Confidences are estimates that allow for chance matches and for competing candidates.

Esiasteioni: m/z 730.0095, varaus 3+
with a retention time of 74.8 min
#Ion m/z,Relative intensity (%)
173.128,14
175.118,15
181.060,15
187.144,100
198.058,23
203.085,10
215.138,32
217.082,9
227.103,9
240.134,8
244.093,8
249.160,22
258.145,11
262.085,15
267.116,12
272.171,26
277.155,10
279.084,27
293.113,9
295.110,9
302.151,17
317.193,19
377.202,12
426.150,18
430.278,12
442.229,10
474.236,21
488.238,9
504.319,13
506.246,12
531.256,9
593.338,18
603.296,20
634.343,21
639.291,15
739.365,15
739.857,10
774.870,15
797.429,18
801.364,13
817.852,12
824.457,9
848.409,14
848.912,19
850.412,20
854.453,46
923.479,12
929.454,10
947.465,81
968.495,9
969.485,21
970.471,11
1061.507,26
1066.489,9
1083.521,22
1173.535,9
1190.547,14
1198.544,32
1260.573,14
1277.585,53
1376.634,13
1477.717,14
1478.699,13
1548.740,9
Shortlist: {"TLMM(ox)FATVSENPSEKETEK": "55%", "TLM(ox)MFATVSENPSEKETEK": "45%"}
Too few site-determining ions to place the modification firmly.
Observed mass: 2187.007 Da
Matched peaks (first sequence): a2 187.144 | b2 215.138 | SE internal 217.082 | EN internal 244.093 | y2-H2O 258.145 | M(ox)F-CO internal 267.116 | MM(ox) internal 279.084 | M(ox)F internal 295.110 | y3 377.202 | MM(ox)F internal 426.150 | PSEK internal 442.229 | y8^2+ 474.236 | y4-H2O 488.238 | y4 506.246 | y9^2+ 531.256 | y5 634.343 | y11^2+ 639.291 | y13^2+ 739.365 | y14^2+ 774.870 | y15^2+ 848.409 | y15^2+ isotope 848.912 | y7 850.412 | y8-H2O 929.454 | y8 947.465 | y9 1061.507 | y10-NH3 1173.535 | y10 1190.547 | y11-NH3 1260.573 | y11 1277.585 | y12 1376.634 | y13 1477.717 | y14 1548.740

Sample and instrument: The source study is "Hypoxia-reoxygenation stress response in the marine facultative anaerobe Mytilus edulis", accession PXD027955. Sample origin: Mytilus edulis. Recorded for this sample: material: digestive gland mitochondria; extract: phosphoprotein enrichment; treatment: hypoxia-reoxygenation (10 min anoxia, 15 min reoxygenation). enzyme=trypsin. Mass spectrometer used: Q Exactive.